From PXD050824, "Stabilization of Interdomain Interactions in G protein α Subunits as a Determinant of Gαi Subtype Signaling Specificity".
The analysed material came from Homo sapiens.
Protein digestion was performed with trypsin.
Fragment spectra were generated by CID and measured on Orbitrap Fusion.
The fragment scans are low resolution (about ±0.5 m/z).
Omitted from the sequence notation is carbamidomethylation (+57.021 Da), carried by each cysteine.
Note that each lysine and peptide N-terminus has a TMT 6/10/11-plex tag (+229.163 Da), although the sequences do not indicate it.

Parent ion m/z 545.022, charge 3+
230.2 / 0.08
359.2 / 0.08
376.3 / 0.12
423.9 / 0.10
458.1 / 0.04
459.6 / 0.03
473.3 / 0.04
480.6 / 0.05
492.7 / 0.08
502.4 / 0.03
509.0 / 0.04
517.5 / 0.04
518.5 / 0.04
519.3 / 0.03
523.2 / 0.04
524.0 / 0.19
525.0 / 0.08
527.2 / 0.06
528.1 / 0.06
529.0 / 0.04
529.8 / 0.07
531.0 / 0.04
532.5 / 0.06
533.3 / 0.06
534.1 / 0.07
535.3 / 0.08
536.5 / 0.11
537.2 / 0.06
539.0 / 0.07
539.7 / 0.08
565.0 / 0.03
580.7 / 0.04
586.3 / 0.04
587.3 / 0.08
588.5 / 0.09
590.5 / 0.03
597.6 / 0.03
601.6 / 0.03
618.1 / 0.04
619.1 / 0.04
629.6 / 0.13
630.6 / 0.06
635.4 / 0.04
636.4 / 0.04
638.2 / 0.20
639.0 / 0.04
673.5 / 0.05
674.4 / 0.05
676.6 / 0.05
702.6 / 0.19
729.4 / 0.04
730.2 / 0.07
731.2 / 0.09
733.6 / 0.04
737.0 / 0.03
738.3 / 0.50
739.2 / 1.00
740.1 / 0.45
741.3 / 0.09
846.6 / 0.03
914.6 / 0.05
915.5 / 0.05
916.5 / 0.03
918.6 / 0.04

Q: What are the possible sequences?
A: EVESILKK
ID confidence: almost certain, 99%

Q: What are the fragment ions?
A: y(7)²⁺ (638.2), y(5)²⁺ (524.0), b(7)²⁺ (629.6), y(1) (376.3), y(3)²⁺ (423.9), y(6)²⁺ (588.5), b(3) (587.3), b(4) (674.4), y(2) (733.6), y(3) (846.6)

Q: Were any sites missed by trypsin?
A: Yes, 1: after K7.